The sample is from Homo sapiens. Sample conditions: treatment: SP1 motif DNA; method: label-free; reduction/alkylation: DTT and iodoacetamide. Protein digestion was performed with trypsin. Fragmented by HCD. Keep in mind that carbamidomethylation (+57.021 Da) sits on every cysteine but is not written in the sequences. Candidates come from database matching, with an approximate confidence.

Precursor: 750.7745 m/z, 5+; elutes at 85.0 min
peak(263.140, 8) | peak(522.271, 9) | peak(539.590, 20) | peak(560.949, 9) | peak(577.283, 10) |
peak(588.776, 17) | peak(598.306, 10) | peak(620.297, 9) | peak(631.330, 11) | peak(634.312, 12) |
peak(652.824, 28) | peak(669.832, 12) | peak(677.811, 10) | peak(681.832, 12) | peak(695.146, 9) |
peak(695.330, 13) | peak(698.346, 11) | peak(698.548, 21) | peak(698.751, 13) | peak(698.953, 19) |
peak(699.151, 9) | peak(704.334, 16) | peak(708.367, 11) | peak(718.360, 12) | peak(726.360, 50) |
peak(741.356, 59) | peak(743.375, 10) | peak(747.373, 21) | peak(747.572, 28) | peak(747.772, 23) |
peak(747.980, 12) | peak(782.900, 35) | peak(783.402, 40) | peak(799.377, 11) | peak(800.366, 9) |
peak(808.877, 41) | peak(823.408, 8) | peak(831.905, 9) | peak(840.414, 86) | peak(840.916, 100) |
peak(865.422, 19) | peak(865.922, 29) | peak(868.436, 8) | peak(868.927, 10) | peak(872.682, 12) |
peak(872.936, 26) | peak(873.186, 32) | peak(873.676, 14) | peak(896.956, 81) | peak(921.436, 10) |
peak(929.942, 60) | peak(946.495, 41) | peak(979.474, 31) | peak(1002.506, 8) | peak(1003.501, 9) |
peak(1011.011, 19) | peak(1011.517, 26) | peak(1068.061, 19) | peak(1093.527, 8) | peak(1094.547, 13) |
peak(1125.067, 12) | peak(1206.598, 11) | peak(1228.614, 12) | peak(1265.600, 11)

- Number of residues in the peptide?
  Its length is 31 residues.

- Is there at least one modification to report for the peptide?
  The answer is no.

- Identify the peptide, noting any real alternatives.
  - YVKNTHATTHNAYDLEVIDIFKIEREGECQR | 99%

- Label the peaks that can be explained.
  263.140 b2, 522.271 y12+++, 539.590 b14+++, 588.776 y9++, 598.306 y14+++, 620.297 b16+++, 631.330 y15+++, 634.312 b11++, 652.824 y10++, 669.832 b12++, 698.346 y29^5, 698.548 y29^5 isotope, 698.751 y29^5 2nd isotope, 698.953 y29^5 3rd isotope, 726.360 y11++, 747.373 precursor-NH3^5, 747.572 precursor-NH3^5 isotope, 747.772 precursor-NH3^5 2nd isotope, 782.900 y12++, 783.402 y12++ isotope, 800.366 b14-NH3++, 808.877 b14++, 831.905 y13-NH3++, 840.414 y13++, 840.916 y13++ isotope, 865.422 b15++, 865.922 b15++ isotope, 896.956 y14++, 921.436 b16-NH3++, 929.942 b16++, 946.495 y15++, 979.474 b17++, 1002.506 y16-NH3++, 1011.011 y16++, 1011.517 y16++ isotope, 1093.527 b19++, 1125.067 y18++, 1206.598 y19++